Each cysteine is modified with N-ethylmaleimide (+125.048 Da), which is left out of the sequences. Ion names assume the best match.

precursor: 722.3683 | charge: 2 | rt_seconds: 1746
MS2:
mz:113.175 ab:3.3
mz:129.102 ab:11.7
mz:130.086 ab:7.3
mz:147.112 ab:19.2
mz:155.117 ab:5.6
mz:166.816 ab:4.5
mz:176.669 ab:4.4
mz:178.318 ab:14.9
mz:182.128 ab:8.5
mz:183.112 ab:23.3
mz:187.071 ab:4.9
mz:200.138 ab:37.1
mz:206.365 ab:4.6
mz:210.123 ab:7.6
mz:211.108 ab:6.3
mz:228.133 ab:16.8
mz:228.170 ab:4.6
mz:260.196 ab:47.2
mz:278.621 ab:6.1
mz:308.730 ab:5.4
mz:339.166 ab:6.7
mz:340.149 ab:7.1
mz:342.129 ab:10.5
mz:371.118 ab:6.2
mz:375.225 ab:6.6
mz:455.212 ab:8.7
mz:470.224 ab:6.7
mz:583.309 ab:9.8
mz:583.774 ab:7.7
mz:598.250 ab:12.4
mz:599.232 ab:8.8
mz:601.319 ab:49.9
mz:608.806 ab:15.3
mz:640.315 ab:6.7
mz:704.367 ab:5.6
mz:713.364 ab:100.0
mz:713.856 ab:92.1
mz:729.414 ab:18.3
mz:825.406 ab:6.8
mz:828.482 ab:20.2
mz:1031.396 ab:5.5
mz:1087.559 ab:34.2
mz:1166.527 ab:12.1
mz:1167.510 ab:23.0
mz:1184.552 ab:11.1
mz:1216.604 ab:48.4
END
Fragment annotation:
147.11 → y1
260.20 → y2
375.23 → y3
601.32 → y5
729.41 → y6
828.48 → y7
1087.56 → y10
1216.60 → y11
608.81 → y11^2
228.13 → b2
1184.55 → b11
129.10 → y1-18
130.09 → y1-17
583.31 → y5-18
210.12 → b2-18
211.11 → b2-17
339.17 → b3-18
340.15 → b3-17
598.25 → b6-18
599.23 → b6-17
825.41 → b8-18
1166.53 → b11-18
1167.51 → b11-17
583.77 → b11-18^2
640.32 → b12-18^2
200.14 → a2
713.36 → p-18^2
713.86 → p-17^2
187.07 → internal EG
228.17 → internal VK
342.13 → internal PED
455.21 → internal PEDI
470.22 → internal KPED
Matches:
* QVEGSDVKPEDIK | 0.99
Molecular formula: C61H102N16O24
Mass error: -2.2 ppm
Explained intensity: 87%
Backbone bonds with an ion: 8 of 12
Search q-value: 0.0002
Observed mass: 1442.722 Da
Peptide ends: one end was not made by the enzyme
Residues the ladder does not order: Q1-V2, G4-D6, P9-E10

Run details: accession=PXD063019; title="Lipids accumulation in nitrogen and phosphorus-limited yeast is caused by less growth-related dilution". Species listed for the study: Yarrowia lipolytica and Rhodotorula toruloides. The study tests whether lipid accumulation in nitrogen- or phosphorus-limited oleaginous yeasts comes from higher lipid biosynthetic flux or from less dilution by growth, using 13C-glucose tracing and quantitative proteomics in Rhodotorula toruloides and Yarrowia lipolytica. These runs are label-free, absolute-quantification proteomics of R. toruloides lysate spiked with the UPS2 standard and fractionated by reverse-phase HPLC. Protease: trypsin. Fragmented using HCD.